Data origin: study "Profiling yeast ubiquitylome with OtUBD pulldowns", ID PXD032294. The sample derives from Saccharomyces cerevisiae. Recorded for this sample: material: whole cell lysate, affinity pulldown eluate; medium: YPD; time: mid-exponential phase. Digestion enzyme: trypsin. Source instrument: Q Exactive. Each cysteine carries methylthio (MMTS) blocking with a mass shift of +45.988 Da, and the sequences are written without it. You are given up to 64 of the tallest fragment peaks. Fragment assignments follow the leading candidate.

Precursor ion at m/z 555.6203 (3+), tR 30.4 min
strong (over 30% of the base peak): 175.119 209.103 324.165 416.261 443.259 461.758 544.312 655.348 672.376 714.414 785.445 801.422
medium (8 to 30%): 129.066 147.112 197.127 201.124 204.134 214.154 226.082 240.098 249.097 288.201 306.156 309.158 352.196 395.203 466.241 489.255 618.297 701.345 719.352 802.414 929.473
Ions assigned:
175.119  y1+
288.201  y2+
416.261  y3+
544.312  y4+
672.376  y5+
801.422  y6+
929.473  y7+
655.348  y5-NH3+
352.196  b3-H2O+
489.255  b4-H2O+
618.297  b5-NH3+
309.158  b5-H2O++
719.352  b6-NH3+
214.154  a2+
Best hit: QLQHQTQEQQQIR (confidence 0.99)
Modifications: none | Monoisotopic mass: 1663.8390 Da | Share of listed intensity explained: 44% | Bonds covered: 7 of 12 | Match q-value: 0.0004 | Protein: Uncharacterized protein YMR160W (YMR160W, Q03823) | Taxon: Saccharomyces cerevisiae | Order not fixed by the main ion series: Q1-T6